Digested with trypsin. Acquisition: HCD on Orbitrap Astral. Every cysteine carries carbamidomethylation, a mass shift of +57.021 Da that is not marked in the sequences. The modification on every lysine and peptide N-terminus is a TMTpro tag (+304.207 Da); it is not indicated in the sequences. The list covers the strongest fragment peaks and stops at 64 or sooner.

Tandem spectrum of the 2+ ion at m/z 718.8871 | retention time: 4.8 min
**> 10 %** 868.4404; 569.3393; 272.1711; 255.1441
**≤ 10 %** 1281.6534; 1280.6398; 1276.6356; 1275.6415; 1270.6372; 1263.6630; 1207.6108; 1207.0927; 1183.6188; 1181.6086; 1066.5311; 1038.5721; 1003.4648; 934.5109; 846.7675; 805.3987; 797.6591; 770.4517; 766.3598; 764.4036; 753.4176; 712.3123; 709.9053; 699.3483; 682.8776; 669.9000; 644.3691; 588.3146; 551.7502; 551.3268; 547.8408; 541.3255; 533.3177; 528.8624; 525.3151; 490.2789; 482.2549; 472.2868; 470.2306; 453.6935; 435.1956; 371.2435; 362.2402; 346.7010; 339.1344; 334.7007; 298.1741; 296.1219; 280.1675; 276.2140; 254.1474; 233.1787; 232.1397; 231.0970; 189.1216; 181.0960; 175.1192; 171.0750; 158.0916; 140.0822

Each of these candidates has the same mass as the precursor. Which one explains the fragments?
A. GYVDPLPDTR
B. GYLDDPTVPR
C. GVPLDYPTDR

B; GYLDDPTVPR. Number of matched b and y ions: 2 for A, 9 for B and 2 for C.

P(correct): 0.99
Matched peaks:
y1-NH3+	158.0916
y1+	175.1192
y2-NH3+	255.1441
y2+	272.1711
int. PTV-H2O	280.1675
int. PTV	298.1741
b1+	362.2402
y3+	371.2435
y4+	472.2868
y5-H2O+	551.3268
y5+	569.3393
b4+	753.4176
b5+	868.4404
b7+	1066.5311